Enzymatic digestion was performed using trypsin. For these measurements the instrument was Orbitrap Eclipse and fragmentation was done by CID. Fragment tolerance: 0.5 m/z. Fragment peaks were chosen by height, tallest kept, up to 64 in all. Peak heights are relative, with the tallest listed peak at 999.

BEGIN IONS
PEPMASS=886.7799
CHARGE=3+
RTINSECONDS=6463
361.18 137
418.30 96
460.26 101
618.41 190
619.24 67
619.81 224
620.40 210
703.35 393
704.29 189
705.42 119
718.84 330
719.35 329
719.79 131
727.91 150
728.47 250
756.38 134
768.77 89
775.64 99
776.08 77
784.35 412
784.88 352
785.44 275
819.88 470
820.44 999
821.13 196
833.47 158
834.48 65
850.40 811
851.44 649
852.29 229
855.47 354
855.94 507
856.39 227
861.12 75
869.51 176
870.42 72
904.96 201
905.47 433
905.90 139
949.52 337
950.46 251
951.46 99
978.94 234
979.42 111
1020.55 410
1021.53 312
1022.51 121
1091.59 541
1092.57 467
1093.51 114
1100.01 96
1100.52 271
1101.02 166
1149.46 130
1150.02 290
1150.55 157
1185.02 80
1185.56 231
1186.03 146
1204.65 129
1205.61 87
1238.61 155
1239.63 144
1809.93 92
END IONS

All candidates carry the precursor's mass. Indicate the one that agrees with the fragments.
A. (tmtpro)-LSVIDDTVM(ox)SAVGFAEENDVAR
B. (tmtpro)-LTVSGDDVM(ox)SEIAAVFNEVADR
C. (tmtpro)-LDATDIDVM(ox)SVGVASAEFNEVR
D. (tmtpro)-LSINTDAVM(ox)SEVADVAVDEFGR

The answer is B, (tmtpro)-LTVSGDDVM(ox)SEIAAVFNEVADR. The number of matched b and y ions is 5 for A, 14 for B, 6 for C and 6 for D.

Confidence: almost certain, 99%
Peak assignments: y3 361.18, b1 418.30, y4 460.26, b3 618.41, b3 iso1 619.24, b9^2 619.81, y6 703.35, y6 iso1 704.29, b11-18^2 718.84, b11^2 727.91, b12-18^2 or y14-18^2 775.64, y14^2 or b12^2 784.35, b13^2 819.88, y7 850.40, b14^2 855.47, b15^2 905.47, y8 949.52, y8 iso1 950.46, b16^2 978.94, y9 1020.55, y9 iso1 1021.53, y10 or b8 1091.59, b18^2 1100.52, b19^2 1150.02, b20^2 1185.56, y11 1204.65, y11 iso1 1205.61, b9 1238.61, b9 iso1 1239.63